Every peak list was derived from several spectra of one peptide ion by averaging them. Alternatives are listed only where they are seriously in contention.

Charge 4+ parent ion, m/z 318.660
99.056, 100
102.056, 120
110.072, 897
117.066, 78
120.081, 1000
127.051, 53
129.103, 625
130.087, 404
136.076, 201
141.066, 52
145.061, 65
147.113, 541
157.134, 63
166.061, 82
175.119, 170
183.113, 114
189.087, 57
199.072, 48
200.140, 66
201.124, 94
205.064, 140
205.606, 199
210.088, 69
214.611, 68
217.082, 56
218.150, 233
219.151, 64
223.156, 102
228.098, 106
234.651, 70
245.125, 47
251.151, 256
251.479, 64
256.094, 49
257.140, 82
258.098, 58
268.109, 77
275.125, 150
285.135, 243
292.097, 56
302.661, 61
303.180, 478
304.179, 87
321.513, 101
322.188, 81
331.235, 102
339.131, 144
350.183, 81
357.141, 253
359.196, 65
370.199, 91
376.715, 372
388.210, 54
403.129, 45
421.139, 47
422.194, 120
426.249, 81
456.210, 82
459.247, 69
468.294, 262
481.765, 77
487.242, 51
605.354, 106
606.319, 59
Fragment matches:
147.113  y1
218.150  y2
331.235  y3
468.294  y4
234.651  y4 2+
605.354  y5
303.180  y5 2+
376.715  y6 2+
251.479  y6 3+
426.249  y7 2+
205.064  b2
292.097  b3
421.139  b4
129.103  y1-H2O
130.087  y1-NH3
200.140  y2-H2O
201.124  y2-NH3
481.765  y8-H2O 2+
141.066  b2-CH4SO
228.098  b3-CH4SO
357.141  b4-CH4SO
403.129  b4-H2O
456.210  b5-CH4SO
302.661  p-CH4SO 4+
117.066  GS-CO internal
127.051  GS-H2O internal
145.061  GS internal
189.087  SE-CO internal
199.072  SE-H2O internal
217.082  SE internal
223.156  HL-CO internal
251.151  HL internal
257.140  FH-CO internal
275.125  HH internal
285.135  FH internal
322.188  HLA internal
388.210  HHL internal
422.194  FHH internal
459.247  HHLA internal
102.056  E immonium
110.072  H immonium
120.081  F immonium
219.151  y2 13C
Candidate: M[Oxidation]GSEVFHHLAK (prob. 99%)
Mods: oxidation on M1
Elemental formula: C56H86N16O16S
Matched intensity: 80%
Cleavages seen: 9 of 10
From protein: Enolase (eno, P0A6P9)
Residues whose order the peaks leave open: M1-G2

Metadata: The sample was prepared from Escherichia coli. These are HCD spectra.